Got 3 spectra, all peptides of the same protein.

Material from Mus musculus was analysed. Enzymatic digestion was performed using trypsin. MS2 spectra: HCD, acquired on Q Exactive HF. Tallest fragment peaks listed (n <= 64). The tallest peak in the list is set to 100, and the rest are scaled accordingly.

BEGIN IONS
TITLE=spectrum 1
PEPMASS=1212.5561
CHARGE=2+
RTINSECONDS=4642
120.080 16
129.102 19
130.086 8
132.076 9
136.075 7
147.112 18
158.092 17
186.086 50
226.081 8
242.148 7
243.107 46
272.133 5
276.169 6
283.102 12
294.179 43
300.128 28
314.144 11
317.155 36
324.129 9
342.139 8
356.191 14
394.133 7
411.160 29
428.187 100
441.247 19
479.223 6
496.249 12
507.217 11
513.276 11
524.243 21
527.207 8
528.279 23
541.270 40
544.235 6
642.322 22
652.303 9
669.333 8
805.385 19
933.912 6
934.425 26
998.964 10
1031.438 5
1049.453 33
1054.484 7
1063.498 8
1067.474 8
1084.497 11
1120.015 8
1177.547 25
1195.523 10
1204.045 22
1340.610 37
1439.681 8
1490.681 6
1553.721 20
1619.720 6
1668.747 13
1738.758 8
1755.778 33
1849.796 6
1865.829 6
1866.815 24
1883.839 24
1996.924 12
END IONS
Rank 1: NANQIQSDNVYKDEYNSFFK, 99%
Explained peaks: immonium F (120.08); y1-H2O (129.10); y1-NH3 (130.09); immonium Y (136.08); y1 (147.11); a2 (158.09); b2 (186.09); int. QI (242.15); int. NQ (243.11); a3 (272.13); y2-H2O (276.17); b3-NH3 (283.10); y2 (294.18); b3 (300.13); int. ANQ (314.14); int. NQI (356.19); b4-NH3 (411.16); b4 (428.19); y3 (441.25); a5 (513.28); b5-NH3 (524.24); y4 (528.28); b5 (541.27); y5 (642.32); b6-NH3 (652.30); b6 (669.33); y6 (805.39); y15-NH3^2 (933.91); y7 (934.43); y16^2 (998.96); y8-H2O (1031.44); y8 (1049.45); y17-NH3^2 (1054.48); b10-NH3 (1067.47); b10 (1084.50); y18^2 (1120.02); y9 (1177.55); p-NH3^2 (1204.05); y10 (1340.61); y11 (1439.68); b13 (1490.68); y12 (1553.72); b14 (1619.72); y13 (1668.75); y14-NH3 (1738.76); y14 (1755.78); y15-H2O (1865.83); y15-NH3 (1866.82); y15 (1883.84); y16 (1996.92)

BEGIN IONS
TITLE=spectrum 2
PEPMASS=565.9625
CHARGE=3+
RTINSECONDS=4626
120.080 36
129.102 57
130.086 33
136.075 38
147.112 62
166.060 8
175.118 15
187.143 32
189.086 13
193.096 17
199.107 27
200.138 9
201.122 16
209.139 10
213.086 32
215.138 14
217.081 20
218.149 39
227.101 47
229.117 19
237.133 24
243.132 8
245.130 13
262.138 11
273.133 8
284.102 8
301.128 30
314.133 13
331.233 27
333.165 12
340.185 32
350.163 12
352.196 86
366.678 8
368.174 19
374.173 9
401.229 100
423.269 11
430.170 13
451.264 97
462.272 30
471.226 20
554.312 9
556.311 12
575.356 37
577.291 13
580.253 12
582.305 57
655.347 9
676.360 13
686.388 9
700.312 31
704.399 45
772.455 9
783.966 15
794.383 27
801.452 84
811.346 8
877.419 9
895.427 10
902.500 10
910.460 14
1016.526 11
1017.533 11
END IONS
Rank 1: TIHVMPDTPEIMLAK, 99%
Explained peaks: y1-H2O (129.10); y1-NH3 (130.09); y1 (147.11); a2 (187.14); int. DT-CO (189.09); int. TP (199.11); y2-H2O (200.14); y2-NH3 (201.12); int. HV-CO (209.14); int. PD (213.09); b2 (215.14); int. DT (217.08); y2 (218.15); int. PE (227.10); int. HV (237.13); int. EI (243.13); int. IM (245.13); int. PDT (314.13); y3 (331.23); b6^2 (340.19); b3 (352.20); int. HVM (368.17); int. EIM (374.17); y7^2 (401.23); a4 (423.27); b4 (451.26); y4 (462.27); int. PEIM (471.23); a5 (554.31); y5 (575.36); b5 (582.31); int. PEIMLA (655.35); y6-H2O (686.39); y6 (704.40); b7 (794.38); y7 (801.45); b8-H2O (877.42); b8 (895.43); y8 (902.50); y9 (1017.53)

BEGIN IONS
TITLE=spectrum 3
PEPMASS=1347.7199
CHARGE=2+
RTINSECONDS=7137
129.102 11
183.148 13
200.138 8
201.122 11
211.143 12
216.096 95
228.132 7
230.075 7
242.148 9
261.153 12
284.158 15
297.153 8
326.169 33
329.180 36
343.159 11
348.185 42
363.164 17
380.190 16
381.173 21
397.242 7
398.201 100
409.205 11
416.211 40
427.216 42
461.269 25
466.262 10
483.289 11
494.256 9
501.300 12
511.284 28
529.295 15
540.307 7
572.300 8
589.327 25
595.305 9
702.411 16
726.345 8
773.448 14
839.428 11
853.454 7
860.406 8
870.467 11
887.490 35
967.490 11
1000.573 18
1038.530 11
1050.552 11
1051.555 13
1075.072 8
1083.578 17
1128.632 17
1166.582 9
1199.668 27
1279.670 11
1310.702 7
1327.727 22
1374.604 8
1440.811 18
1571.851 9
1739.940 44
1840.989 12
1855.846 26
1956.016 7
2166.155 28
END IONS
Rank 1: TNISLPLDTPAMLQAQINALQISNK, 99%
Explained peaks: y1-H2O (129.10); int. LP-CO (183.15); int. NI-CO (200.14); int. IS (201.12); int. LP (211.14); b2 (216.10); int. NI (228.13); int. LQ (242.15); y2 (261.15); int. PLD (326.17); b3 (329.18); y3 (348.19); b4-H2O (398.20); b4 (416.21); int. PLDT (427.22); y4 (461.27); a5 (501.30); b5-H2O (511.28); b5 (529.30); y5-NH3 (572.30); y5 (589.33); int. PLDTPA (595.31); y6 (702.41); y7 (773.45); y16^2 (870.47); y8 (887.49); y9 (1000.57); y20-NH3^2 (1075.07); y20^2 (1083.58); y10 (1128.63); y11 (1199.67); y12-NH3 (1310.70); y12 (1327.73); y13 (1440.81); y14 (1571.85); y16 (1739.94); y17 (1840.99); y18 (1956.02); y20 (2166.16)

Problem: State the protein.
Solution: Nebulin (Neb, A0A571BF58).